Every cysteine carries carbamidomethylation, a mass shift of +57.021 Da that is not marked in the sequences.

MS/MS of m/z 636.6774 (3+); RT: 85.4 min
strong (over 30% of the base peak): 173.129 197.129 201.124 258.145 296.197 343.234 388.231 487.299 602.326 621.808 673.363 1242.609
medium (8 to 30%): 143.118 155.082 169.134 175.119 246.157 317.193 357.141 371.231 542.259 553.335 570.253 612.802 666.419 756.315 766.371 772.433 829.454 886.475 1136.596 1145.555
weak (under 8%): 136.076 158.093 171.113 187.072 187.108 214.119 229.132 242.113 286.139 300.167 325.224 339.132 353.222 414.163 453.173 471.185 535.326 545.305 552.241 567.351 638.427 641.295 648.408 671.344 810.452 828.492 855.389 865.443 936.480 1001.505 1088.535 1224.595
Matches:
  SLGIPVVPGSDGGVADVAAAR (prob. 0.99)
PTMs: none | Formula: C82H138N24O28 | Calculated monoisotopic mass: 1907.0112 Da | Precursor error: -0.5 ppm | Backbone bonds with an ion: 18 of 20 | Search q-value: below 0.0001 | From protein: Biotin carboxylase (Pden_1271, A1B1I2) | Precursor neutral mass: 1907.010 Da
Labelled peaks: 143.118 (int LG-CO), 155.082 (int PG), 158.093 (y(1)-NH3), 169.134 (int PV-CO), 171.113 (int LG), 173.129 (a(2)), 175.119 (y(1)), 187.072 (int AD), 197.129 (int PV), 201.124 (b(2)), 214.119 (int GGV), 229.132 (y(2)-NH3), 242.113 (int PGS), 246.157 (y(2)), 258.145 (b(3)), 286.139 (int VAD), 296.197 (int PVV), 300.167 (y(3)-NH3), 317.193 (y(3)), 343.234 (a(4)), 353.222 (b(4)-H2O), 357.141 (int PGSD), 371.231 (b(4)), 388.231 (y(4)), 414.163 (int PGSDG), 471.185 (int PGSDGG), 487.299 (y(5)), 567.351 (b(6)), 602.326 (y(6)), 612.802 (y(14)-H2O²⁺), 621.808 (y(14)²⁺), 638.427 (a(7)), 648.408 (b(7)-H2O), 666.419 (b(7)), 671.344 (y(15)²⁺), 673.363 (y(7)), 772.433 (y(8)), 829.454 (y(9)), 886.475 (y(10)), 1001.505 (y(11)), 1088.535 (y(12)), 1136.596 (b(13)), 1145.555 (y(13)), 1224.595 (y(14)-H2O), 1242.609 (y(14))

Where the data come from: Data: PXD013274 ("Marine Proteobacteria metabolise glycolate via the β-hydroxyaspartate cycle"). Source organism: Paracoccus denitrificans PD1222. The peptides come from proteins digested with trypsin. The measurements were made on Q Exactive.